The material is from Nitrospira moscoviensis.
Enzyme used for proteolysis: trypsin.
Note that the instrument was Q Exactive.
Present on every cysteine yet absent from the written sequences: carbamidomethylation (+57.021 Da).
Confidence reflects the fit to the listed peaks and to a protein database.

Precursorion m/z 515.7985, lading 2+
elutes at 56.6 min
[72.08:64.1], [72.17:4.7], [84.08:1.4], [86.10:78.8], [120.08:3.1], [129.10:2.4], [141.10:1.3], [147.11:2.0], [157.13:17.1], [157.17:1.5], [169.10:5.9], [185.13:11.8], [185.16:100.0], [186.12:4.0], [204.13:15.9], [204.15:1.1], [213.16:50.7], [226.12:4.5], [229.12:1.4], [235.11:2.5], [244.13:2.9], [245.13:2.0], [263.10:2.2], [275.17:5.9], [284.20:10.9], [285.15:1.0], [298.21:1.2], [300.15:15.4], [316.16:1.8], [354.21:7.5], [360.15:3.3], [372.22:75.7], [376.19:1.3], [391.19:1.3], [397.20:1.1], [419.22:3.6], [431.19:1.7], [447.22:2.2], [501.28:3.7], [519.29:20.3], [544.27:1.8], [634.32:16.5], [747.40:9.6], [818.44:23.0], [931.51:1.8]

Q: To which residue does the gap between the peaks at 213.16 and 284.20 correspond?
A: The distance between the peaks is 71.04, which fits the residue mass of alanine (A), 71.04.

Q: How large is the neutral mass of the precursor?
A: Using (m/z − 1.00728) × 2, the mass is 1029.582 Da.

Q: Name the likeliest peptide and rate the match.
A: VLAIDFPAGK (secure)

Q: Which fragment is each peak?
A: 147.11 is y_1 +K | 204.13 is y_2 +G | 275.17 is y_3 +A | 372.22 is y_4 +P | 519.29 is y_5 +F | 634.32 is y_6 +D | 747.40 is y_7 +I | 818.44 is y_8 +A | 213.16 is b_2 +VL | 284.20 is b_3 +A | 129.10 is y_1-H2O | 186.12 is y_2-H2O | 354.21 is y_4-H2O | 185.16 is a_2 | 141.10 is internal PA-CO | 157.13 is internal LA-CO | 169.10 is internal PA | 185.13 is internal LA | 226.12 is internal PAG | 229.12 is internal ID | 235.11 is internal DF-CO | 245.13 is internal FP | 263.10 is internal DF | 298.21 is internal LAI | 300.15 is internal AID | 316.16 is internal FPA | 360.15 is internal DFP | 376.19 is internal IDF | 431.19 is internal DFPA | 447.22 is internal AIDF | 72.08 is V immonium | 84.08 is K-NH3 immonium | 86.10 is L/I immonium | 120.08 is F immonium

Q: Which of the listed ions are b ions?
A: b2 and b3.

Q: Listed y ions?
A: y1, y2, y3, y4, y5, y6, y7 and y8.

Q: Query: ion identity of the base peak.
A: The signal at m/z 185.16 corresponds to a_2, namely the first 2 residues (VL), charge 1+, minus CO.

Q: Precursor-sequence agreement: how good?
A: Error in ppm: -3.3 (calculated m/z 515.8002).